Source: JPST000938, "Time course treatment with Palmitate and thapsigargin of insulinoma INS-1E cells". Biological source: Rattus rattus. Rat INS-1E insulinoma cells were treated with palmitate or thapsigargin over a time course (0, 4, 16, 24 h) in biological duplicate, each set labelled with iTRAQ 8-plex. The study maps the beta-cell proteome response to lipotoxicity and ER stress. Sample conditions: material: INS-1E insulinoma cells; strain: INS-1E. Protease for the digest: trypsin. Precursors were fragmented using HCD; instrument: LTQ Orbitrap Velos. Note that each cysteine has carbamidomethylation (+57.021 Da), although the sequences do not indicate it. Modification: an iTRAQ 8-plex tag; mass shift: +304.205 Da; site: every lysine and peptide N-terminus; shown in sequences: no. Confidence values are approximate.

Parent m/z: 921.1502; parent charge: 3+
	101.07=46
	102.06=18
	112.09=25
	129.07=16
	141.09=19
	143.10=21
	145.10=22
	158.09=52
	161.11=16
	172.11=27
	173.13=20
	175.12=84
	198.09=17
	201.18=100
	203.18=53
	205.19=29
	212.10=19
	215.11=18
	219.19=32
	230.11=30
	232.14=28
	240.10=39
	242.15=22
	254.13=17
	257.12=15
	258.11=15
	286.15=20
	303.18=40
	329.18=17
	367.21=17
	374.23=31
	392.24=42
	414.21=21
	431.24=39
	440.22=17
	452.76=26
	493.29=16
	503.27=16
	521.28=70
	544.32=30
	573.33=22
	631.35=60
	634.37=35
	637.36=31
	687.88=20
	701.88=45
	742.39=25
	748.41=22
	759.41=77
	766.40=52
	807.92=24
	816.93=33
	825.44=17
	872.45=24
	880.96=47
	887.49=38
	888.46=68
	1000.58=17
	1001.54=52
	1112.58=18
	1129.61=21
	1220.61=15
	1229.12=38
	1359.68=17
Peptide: SELNRLQQEETQLEQSIQAGR - very strong
Mods: only the fixed ones
Formula: C107[13C]7H193N36[15N]O42
Theoretical neutral mass: 2760.4309 Da
Share of listed intensity explained: 74%
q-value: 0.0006
Protein match: Epidermal growth factor receptor substrate 15-like 1 (Eps15l1, A0A8I6A726)
Residues: 503-523
Neutral mass: 2760.429 Da
Assignments: 175.12: y1 | 232.14: y2 | 303.18: y3 | 431.24: y4 | 544.32: y5 | 631.35: y6 | 759.41: y7 | 888.46: y8 | 1001.54: y9 | 1129.61: y10 | 1359.68: y12 | 392.24: b1 | 521.28: b2 | 634.37: b3 | 748.41: b4 | 452.76: b5 2+ | 573.33: b7 2+ | 637.36: b8 2+ | 701.88: b9 2+ | 766.40: b10 2+ | 816.93: b11 2+ | 880.96: b12 2+ | 158.09: y1-NH3 | 215.11: y2-NH3 | 286.15: y3-NH3 | 414.21: y4-NH3 | 742.39: y7-NH3 | 1112.58: y10-NH3 | 503.27: b2-H2O | 887.49: b5-NH3 | 1000.58: b6-NH3 | 807.92: b11-H2O 2+ | 872.45: b12-NH3 2+ | 493.29: a2 | 129.07: internal AG | 212.10: internal TQ-H2O | 230.11: internal TQ | 240.10: internal QE-H2O | 242.15: internal LQ | 257.12: internal QQ | 258.11: internal QE | 329.18: internal QSI | 101.07: imm Q | 102.06: imm E | 112.09: imm R-NH3